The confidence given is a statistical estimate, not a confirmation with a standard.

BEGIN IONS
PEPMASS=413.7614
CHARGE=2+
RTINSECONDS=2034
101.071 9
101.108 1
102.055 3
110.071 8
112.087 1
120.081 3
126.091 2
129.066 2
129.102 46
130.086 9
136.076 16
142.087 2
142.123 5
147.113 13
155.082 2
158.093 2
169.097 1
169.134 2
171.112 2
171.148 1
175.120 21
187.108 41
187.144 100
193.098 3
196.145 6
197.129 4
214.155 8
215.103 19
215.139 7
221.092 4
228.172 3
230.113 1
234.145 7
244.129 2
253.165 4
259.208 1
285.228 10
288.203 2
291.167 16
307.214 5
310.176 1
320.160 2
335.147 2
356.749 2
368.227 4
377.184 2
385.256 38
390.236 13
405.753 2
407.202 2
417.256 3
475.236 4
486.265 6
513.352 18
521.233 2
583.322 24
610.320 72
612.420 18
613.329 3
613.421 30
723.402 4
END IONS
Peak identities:
* 175.12 = y1
* 288.20 = y2
* 385.26 = y3
* 513.35 = y4
* 612.42 = y5
* 215.10 = b2
* 158.09 = y1-NH3
* 368.23 = y3-NH3
* 187.11 = a2
* 101.11 = imm. K
* 112.09 = imm. R-NH3
Peptide candidates:
  DVVKPLR | 98%
Molecular formula: C37H67N11O10; Precursor mass error: +1.2 ppm; Bonds covered: 5 of 6; Source protein: GH08205p (Dmel\CG3906, Q9W1N9); Location: 212-218; Measured neutral mass: 825.508 Da; Residues the ladder does not order: D1-V2

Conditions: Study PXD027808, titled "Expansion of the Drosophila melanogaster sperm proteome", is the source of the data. The sample comes from Drosophila melanogaster. Recorded for this sample: strain: w1118; material: sperm from seminal vesicles; time: 7 days old; medium: cornmeal medium. Proteins were cut into peptides with trypsin. Note that the instrument was Q Exactive.